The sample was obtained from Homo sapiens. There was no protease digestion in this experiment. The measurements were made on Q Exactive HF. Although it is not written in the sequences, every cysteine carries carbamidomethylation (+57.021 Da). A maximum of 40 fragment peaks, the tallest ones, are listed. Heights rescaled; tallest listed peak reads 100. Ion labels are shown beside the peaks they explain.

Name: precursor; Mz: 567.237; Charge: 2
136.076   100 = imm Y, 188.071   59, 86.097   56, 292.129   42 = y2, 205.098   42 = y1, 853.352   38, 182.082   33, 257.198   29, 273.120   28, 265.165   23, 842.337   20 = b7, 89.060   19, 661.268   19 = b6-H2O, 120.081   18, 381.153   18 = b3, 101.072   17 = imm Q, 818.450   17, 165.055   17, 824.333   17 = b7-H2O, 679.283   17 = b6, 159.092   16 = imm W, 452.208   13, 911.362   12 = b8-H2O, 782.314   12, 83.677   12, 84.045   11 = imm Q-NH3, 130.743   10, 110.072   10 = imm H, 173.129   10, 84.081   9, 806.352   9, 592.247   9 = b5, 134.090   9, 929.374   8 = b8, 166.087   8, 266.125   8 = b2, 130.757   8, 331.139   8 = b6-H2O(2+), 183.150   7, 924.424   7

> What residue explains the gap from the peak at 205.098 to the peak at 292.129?
The residue matching the gap of 87.031 is serine (S), residue mass 87.032.

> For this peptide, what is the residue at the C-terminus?
Residue: tryptophan (W).

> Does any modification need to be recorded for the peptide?
None.

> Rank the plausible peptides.
HQDPNSYSW [almost certain, 99%]

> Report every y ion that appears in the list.
y1 and y2.

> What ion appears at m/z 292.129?
At m/z 292.129: y2, corresponding to the last 2 residues (SW), charge 1+.

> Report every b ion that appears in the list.
b2, b3, b5, b6, b7 and b8.

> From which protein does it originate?
DmX-like protein 2 (DMXL2, Q8TDJ6), residues 2499 to 2507.